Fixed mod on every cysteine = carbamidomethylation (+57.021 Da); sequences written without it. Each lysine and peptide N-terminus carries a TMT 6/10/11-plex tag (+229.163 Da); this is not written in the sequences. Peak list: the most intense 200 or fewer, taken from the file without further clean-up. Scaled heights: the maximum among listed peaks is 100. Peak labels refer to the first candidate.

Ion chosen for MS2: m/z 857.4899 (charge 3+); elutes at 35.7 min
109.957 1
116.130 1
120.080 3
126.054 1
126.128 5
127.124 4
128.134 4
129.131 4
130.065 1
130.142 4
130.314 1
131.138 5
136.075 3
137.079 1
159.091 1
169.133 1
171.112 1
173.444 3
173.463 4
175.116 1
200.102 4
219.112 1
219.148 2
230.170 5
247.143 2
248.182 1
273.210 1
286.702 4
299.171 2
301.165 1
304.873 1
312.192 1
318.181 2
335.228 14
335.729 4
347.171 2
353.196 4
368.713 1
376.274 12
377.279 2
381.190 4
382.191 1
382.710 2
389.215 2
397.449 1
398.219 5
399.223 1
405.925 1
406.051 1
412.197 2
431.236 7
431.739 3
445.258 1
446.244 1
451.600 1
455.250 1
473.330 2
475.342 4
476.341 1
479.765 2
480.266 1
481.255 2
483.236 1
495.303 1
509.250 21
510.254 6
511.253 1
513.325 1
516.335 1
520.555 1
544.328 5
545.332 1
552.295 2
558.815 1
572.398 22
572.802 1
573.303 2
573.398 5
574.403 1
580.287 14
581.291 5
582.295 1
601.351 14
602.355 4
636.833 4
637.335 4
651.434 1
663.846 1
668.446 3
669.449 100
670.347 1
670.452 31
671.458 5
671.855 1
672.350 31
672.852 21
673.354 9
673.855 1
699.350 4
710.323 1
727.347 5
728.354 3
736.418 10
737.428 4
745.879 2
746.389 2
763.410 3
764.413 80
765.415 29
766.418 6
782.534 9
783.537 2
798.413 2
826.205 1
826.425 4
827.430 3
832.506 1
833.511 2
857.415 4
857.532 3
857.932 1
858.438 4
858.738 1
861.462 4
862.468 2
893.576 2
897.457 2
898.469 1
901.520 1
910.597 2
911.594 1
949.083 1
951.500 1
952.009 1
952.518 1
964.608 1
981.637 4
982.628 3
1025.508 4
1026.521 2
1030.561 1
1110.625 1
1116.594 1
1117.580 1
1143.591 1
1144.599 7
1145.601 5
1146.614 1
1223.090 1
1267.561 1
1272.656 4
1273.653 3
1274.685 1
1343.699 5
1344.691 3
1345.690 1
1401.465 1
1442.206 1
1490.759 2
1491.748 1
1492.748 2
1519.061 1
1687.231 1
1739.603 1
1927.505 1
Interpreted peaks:
* 376.274 = y1
* 475.342 = y2
* 572.398 = y3
* 286.702 = y3++
* 669.449 = y4
* 335.228 = y4++
* 782.534 = y5
* 910.597 = y6
* 981.637 = y7
* 445.258 = b3
* 544.328 = b4
* 601.351 = b5
* 764.413 = b6
* 861.462 = b7
* 1144.599 = b9
* 1272.656 = b10
* 1343.699 = b11
* 1490.759 = b12
* 964.608 = y7-NH3
* 273.210 = a1
* 516.335 = a4
* 736.418 = a6
* 171.112 = internal VA
* 200.102 = internal QA
* 219.112 = internal AF
* 219.148 = internal FV-CO
* 247.143 = internal FV
* 299.171 = internal VAQ
* 318.181 = internal AFV
* 347.171 = internal QAF
* 381.190 = internal PPW
* 389.215 = internal AFVA
* 412.197 = internal PWQ
* 483.236 = internal PWQA
* 509.250 = internal PPWQ
* 580.287 = internal PPWQA
* 120.080 = immonium F
* 136.075 = immonium Y
* 159.091 = immonium W
* 230.170 = cleaved tag
* 126.128 = tag reporter
* 127.124 = tag reporter
* 128.134 = tag reporter
* 129.131 = tag reporter
* 130.142 = tag reporter
* 131.138 = tag reporter
* 137.079 = immonium Y iso1
* 335.729 = y4++ iso1
* 377.279 = y1 iso1
* 382.191 = internal PPW iso1
* 476.341 = y2 iso1
* 510.254 = internal PPWQ iso1
* 511.253 = internal PPWQ iso2
* 545.332 = b4 iso1
* 573.398 = y3 iso1
* 574.403 = y3 iso2
* 581.291 = internal PPWQA iso1
* 582.295 = internal PPWQA iso2
* 602.355 = b5 iso1
* 670.452 = y4 iso1
* 671.458 = y4 iso2
* 737.428 = a6 iso1
* 765.415 = b6 iso1
* 766.418 = b6 iso2
* 783.537 = y5 iso1
* 862.468 = b7 iso1
* 911.594 = y6 iso1
* 1145.601 = b9 iso1
* 1146.614 = b9 iso2
* 1273.653 = b10 iso1
* 1344.691 = b11 iso1
* 1345.690 = b11 iso2
Candidates: {"ASGVGYPPWQAFVAQLPPVK": "very strong"}
Mods: only the fixed ones; Theoretical neutral mass: 2569.4463 Da; Error: +0.6 ppm; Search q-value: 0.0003; Precursor neutral mass: 2569.448 Da; Order taken from the database: A1-G3, P8-W9

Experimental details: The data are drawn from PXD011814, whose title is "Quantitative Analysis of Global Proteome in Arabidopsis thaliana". The material is from Arabidopsis thaliana. Sample details: material: seedling. Digestion enzyme: trypsin. MS instrument: Q Exactive | fragmentation: HCD.